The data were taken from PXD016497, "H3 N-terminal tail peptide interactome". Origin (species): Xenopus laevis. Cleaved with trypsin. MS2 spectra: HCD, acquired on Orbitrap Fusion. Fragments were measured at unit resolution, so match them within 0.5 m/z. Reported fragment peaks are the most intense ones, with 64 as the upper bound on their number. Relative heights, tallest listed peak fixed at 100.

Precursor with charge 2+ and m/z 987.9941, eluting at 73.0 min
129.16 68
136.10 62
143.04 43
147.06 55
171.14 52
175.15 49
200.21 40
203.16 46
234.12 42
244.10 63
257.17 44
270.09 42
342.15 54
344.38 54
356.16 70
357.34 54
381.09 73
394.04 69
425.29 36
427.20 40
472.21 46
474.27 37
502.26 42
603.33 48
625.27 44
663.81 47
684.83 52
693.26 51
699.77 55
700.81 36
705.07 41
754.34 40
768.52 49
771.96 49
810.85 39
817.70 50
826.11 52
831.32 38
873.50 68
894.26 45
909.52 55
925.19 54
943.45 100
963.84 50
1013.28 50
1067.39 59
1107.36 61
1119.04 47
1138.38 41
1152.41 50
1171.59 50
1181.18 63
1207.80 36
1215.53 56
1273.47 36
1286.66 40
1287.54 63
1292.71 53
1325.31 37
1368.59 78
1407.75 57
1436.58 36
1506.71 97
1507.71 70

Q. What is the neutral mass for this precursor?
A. Take the m/z, subtract 1.00728, multiply what remains by 2, and you get 1973.974 Da.

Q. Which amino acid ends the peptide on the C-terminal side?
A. Lysine, K.

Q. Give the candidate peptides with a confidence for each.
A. VAQGIGYDEVSYQLAFSK, almost certain

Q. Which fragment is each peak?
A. 136.10 [immonium Y], 143.04 [a2], 147.06 [y1], 171.14 [b2], 234.12 [y2], 356.16 [b4], 381.09 [y3], 693.26 [y6], 943.45 [y8], 1171.59 [y10], 1286.66 [y11], 1506.71 [y13], 1507.71 [y13 isotope]

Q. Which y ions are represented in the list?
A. y1, y2, y3, y6, y8, y10, y11 and y13.

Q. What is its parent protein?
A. Exocyst complex component 1 (exoc1.S, A0A8J1M150), residues 805 to 822 (other genes whose proteins hold it: 1).

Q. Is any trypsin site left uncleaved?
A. Missed cleavages: none.